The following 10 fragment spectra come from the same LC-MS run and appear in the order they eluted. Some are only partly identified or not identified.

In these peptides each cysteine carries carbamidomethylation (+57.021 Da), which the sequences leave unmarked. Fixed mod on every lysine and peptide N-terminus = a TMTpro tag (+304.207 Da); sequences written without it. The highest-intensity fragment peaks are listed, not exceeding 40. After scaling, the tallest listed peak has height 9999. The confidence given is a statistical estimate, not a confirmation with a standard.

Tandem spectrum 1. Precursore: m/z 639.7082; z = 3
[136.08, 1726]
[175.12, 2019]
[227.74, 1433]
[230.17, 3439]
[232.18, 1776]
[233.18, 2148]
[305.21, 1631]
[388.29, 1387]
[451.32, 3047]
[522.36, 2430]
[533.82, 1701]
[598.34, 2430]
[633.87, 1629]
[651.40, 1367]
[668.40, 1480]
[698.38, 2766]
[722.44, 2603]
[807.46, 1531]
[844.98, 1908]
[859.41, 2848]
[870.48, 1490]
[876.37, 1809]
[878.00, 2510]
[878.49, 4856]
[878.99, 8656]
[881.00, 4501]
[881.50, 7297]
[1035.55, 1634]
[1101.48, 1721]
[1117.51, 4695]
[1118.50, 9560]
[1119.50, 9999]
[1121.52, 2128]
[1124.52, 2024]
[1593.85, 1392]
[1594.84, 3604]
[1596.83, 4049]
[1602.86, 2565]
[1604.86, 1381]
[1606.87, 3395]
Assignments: y1 +K = 451.32 | y2 +A = 522.36 | y3 +E = 651.40 | y4 +A = 722.44 | b4^2 = 533.82 | b5^2 +E = 598.34 | b6^2 +A = 633.87 | b7^2 +E = 698.38 | tag ion = 305.21
Rank 1: KAEEEAEAK
Chance of being right: 90%
Alternative assignments: none
Elemental formula: C65[13C]21H144N14[15N]6O27 | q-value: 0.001

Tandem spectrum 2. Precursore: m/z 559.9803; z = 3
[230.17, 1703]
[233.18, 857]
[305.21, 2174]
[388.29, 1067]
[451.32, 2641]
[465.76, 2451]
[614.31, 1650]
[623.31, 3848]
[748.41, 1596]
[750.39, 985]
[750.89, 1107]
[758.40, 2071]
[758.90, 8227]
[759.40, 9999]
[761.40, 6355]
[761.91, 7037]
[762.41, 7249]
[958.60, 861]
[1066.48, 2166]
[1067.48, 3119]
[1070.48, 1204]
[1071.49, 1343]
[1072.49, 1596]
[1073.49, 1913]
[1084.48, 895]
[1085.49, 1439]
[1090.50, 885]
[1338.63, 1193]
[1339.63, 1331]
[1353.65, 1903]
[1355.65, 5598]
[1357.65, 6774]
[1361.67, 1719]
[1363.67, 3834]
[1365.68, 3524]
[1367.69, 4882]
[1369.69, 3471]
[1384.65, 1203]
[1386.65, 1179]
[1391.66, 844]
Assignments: tag ion = 305.21
Rank 1: GWLRAGEERSGR
Chance of being right: 20%
Alternative assignments: GGVTEISAADK + a sodium ion in place of a proton (+21.982 Da) (site open) [5%]; something unlisted [75%]
Another sequence also explains some of the peaks.

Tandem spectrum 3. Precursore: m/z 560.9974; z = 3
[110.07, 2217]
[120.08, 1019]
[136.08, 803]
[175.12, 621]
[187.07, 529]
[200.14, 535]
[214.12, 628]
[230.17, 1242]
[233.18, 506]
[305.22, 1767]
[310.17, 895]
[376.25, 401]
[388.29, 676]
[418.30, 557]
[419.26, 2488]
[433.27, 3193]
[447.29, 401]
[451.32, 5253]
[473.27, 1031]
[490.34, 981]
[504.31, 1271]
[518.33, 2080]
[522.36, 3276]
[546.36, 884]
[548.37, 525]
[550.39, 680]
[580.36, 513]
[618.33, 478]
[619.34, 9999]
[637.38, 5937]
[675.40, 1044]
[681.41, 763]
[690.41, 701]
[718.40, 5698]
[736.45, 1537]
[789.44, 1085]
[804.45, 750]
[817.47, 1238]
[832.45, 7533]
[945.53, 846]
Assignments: y1 +K = 451.32 | y2 +A = 522.36 | y3 +N(deam) = 637.38 | y4 +V = 736.45 | b1 +Q = 433.27 | b2 +A = 504.31 | b3 +D = 619.34 | b4 +V = 718.40 | b5 +N = 832.45 | b6 +L = 945.53 | a4 = 690.41 | a5 = 804.45 | internal-AD = 187.07 | internal-VN = 214.12 | tag ion = 305.22
Rank 1: QADVNLVN(deam)AK
Chance of being right: 99%
Alternative assignments: none
Elemental formula: C61[13C]14H127N15[15N]4O23 | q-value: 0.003

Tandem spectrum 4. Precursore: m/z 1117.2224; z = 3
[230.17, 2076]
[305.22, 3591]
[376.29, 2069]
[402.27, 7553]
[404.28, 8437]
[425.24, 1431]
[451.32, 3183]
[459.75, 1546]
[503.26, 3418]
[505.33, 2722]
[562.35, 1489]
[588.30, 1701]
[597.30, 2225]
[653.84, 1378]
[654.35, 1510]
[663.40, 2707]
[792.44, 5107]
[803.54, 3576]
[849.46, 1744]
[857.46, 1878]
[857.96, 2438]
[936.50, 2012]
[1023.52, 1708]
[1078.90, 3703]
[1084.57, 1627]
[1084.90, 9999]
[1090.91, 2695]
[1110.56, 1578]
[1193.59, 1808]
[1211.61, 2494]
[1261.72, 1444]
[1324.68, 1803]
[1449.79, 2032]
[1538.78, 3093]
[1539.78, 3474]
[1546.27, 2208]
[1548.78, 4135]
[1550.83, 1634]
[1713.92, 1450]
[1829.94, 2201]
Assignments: y1 +K = 451.32 | y4 +PVR = 803.54 | y4^2 = 402.27 | y7 +GGS(ph) = 1084.57 | b1 +V = 404.28 | b2 +T = 505.33 | b3 +G = 562.35 | b4 +T = 663.40 | b5 +E = 792.44 | b6 +G = 849.46 | b7 +S = 936.50 | b8 +S = 1023.52 | b9 +S = 1110.56 | b10 +T = 1211.61 | b11 +L = 1324.68 | b13 +VD = 1538.78 | y10-H3PO4 = 1261.72 | y12-H3PO4 = 1449.79 | y13-H3PO4 = 1550.83 | y14-H3PO4 = 1713.92 | y14-H3PO4^2 = 857.46 | b10-H2O = 1193.59 | a1 = 376.29 | tag ion = 305.22 | y14-H3PO4^2 M+1 = 857.96 | b13 M+1 = 1539.78
Rank 1: VTGTEGSSSTLVDYTSTSSTGGS(ph)PVRK
Chance of being right: 90%
Alternative assignments: none
Elemental formula: C125[13C]14H232N33[15N]4O55P

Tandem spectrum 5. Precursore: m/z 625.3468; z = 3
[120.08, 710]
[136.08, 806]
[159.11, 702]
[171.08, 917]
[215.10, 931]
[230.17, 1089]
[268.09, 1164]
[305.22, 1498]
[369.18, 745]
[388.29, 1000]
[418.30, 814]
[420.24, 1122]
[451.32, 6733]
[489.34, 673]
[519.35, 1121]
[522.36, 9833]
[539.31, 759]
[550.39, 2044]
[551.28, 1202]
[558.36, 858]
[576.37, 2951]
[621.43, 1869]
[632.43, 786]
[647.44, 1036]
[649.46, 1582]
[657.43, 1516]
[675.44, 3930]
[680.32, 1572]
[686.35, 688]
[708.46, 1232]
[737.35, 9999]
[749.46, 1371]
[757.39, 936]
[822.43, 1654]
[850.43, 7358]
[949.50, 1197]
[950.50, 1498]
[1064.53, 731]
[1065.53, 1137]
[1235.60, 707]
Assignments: y1 +K = 451.32 | y2 +A = 522.36 | y3 +V = 621.43 | y4 +S = 708.46 | b1 +D = 420.24 | b2 +M = 551.28 | b3 +E = 680.32 | b4 +G = 737.35 | b5 +L = 850.43 | b6 +V = 949.50 | b7 +D = 1064.53 | a5 = 822.43 | internal-VD = 215.10 | tag ion = 305.22 | b6 M+1 = 950.50 | b7 M+1 = 1065.53
Rank 1: DMEGLVDTSVAK at M+1
Chance of being right: 99%
Alternative assignments: none
Elemental formula: C68[13C]14H139N15[15N]4O27S | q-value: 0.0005

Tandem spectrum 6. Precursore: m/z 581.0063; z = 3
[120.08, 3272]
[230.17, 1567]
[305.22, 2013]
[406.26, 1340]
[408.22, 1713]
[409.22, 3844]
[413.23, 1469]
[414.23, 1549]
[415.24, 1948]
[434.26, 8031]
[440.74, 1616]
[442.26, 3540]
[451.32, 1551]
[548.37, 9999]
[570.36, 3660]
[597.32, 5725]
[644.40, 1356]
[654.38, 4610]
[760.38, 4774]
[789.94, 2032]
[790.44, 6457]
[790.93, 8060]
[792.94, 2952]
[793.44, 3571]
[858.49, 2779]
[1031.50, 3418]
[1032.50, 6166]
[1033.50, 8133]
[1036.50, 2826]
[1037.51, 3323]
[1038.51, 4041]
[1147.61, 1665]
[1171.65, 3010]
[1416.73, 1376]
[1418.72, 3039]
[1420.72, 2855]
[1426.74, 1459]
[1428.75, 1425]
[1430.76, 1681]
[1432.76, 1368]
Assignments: y1 +K = 451.32 | y2 +P = 548.37 | y5^2 +VVD(na) = 442.26 | y9^2 = 654.38 | b1 +E = 434.26 | b3 +PL = 644.40 | b5 +VD = 858.49 | a1 = 406.26 | tag ion = 305.22
Rank 1: EPLVDVVDPK plus a sodium ion in place of a proton (+21.982 Da), site not determined
Chance of being right: 90%
Alternative assignments: none

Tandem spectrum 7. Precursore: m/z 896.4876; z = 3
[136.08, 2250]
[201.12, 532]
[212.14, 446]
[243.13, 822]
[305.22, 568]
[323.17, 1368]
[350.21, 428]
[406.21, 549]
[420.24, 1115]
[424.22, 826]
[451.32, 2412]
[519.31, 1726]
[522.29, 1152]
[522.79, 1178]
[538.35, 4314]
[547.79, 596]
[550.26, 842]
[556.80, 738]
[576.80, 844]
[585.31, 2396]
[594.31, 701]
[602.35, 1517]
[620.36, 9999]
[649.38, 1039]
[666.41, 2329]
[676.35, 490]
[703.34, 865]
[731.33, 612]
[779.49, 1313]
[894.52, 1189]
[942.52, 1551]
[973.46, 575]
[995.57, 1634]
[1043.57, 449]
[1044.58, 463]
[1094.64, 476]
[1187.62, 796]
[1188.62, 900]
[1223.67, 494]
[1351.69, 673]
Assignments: y1 +K = 451.32 | y2 +S = 538.35 | y3 +Q = 666.41 | y4 +L = 779.49 | y5 +D = 894.52 | y6 +T = 995.57 | y7 +V = 1094.64 | y8 +E = 1223.67 | b1 +D = 420.24 | b2 +V = 519.31 | b3 +T = 620.36 | b6 +PPQ = 942.52 | b7 +T = 1043.57 | b9 +SG = 1187.62 | y3-NH3 = 649.38 | b3-H2O = 602.35 | internal-VT = 201.12 | internal-IE = 243.13 | internal-PPQ = 323.17 | internal-TPPQ = 424.22 | Imm-Y = 136.08 | tag ion = 305.22 | b7 M+1 = 1044.58 | b9 M+1 = 1188.62
Rank 1: DVTPPQTSGYIEVTDLQSK at M+1
Chance of being right: 99%
Alternative assignments: none
Elemental formula: C106[13C]14H194N24[15N]4O40 | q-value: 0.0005

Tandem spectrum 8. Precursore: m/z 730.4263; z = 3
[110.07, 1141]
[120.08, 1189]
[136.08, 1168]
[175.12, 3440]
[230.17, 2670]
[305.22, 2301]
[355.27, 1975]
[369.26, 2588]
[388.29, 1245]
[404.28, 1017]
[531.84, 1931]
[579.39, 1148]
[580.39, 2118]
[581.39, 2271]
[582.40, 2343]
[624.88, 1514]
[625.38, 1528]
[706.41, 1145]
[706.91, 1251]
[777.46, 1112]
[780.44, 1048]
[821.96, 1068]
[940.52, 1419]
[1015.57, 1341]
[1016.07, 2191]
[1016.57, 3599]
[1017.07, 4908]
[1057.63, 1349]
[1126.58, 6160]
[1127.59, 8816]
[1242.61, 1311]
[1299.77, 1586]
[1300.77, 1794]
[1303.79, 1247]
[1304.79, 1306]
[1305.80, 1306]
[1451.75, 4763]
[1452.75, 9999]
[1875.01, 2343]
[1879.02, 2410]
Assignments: y1 +R = 175.12 | y6 = 777.46 | y7 +Y = 940.52 | y9 +GE = 1126.58 | y12 +PLD = 1451.75 | b1^2 +K = 369.26 | b4^2 +PLD = 531.84 | b6^2 +GE = 624.88 | b7^2 +Y = 706.41 | b9-NH3^2 = 821.96 | Imm-F = 120.08 | Imm-Y = 136.08 | tag ion = 305.22 | b6^2 M+1 = 625.38 | b7^2 M+1 = 706.91 | y9 M+1 = 1127.59 | y12 M+1 = 1452.75
Rank 1: KPLDGEYFTLQIR at M+1
Chance of being right: 85%
Alternative assignments: something unlisted [15%]
Elemental formula: C89[13C]14H164N20[15N]4O27 | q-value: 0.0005

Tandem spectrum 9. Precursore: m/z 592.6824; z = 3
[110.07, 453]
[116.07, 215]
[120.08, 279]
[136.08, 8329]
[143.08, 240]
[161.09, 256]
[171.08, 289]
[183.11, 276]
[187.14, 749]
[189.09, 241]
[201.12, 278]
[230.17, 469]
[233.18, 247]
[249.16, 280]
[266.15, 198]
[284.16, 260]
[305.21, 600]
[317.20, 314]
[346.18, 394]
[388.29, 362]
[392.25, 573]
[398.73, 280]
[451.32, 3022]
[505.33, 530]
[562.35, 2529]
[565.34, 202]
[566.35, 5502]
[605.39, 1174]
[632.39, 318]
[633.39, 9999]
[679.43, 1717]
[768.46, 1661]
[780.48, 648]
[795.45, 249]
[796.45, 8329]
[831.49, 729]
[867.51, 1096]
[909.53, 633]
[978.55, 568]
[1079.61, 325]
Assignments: y1 +K = 451.32 | y2 +D = 566.35 | y3 +L = 679.43 | y4 +T = 780.48 | y5 +S = 867.51 | b1 +S = 392.25 | b2 +L = 505.33 | b3 +G = 562.35 | b4 +A = 633.39 | b5 +Y = 796.45 | b6 +I = 909.53 | b7-H2O = 978.55 | b8-H2O = 1079.61 | a4 = 605.39 | a5 = 768.46 | internal-ST-CO = 161.09 | internal-ST-H2O = 171.08 | internal-IS-H2O = 183.11 | internal-ST = 189.09 | internal-IS = 201.12 | Imm-Y = 136.08 | tag ion = 305.21
Rank 1: SLGAYISTLDK
Chance of being right: 99%
Alternative assignments: none
Elemental formula: C68[13C]14H136N14[15N]4O24 | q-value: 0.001

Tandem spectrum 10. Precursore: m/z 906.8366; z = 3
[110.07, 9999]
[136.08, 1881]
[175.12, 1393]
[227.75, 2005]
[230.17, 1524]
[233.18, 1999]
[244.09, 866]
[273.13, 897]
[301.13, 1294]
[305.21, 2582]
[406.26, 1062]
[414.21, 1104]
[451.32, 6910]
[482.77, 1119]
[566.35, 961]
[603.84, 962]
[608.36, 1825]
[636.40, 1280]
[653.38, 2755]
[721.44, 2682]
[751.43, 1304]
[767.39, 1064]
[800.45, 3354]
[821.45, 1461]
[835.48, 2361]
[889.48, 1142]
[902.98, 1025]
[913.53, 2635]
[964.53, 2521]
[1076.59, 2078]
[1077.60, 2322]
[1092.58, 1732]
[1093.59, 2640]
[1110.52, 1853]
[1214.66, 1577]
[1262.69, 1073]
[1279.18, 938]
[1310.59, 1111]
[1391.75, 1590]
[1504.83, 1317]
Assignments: y1 +K = 451.32 | y2 +D = 566.35 | y3 +S = 653.38 | y4 +F = 800.45 | y5 +I = 913.53 | y6 +Y = 1076.59 | b1 +T = 406.26 | b3 +TT = 608.36 | b4 +L = 721.44 | b5 +N = 835.48 | b6 +E = 964.53 | b7 +Q = 1092.58 | b9 +LG = 1262.69 | internal-NE = 244.09 | internal-HY-CO = 273.13 | internal-HY = 301.13 | internal-IHY = 414.21 | Imm-H = 110.07 | Imm-Y = 136.08 | tag ion = 305.21 | y6 M+1 = 1077.60 | b7 M+1 = 1093.59
Rank 1: TTTLNEQLGQIHYIFSDK at M+2
Chance of being right: 85%
Alternative assignments: TTTLNEQLGQ(deam)IHYIFSDK at M+1 [15%]
The extra dalton could be deamidation or an isotope peak.
Elemental formula: C110[13C]14H196N26[15N]4O37 | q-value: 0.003

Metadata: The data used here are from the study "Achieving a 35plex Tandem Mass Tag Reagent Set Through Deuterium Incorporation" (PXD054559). The sample was prepared from Homo sapiens. Sample details: material: cells. Digestion enzyme: trypsin. Spectra were acquired by HCD fragmentation.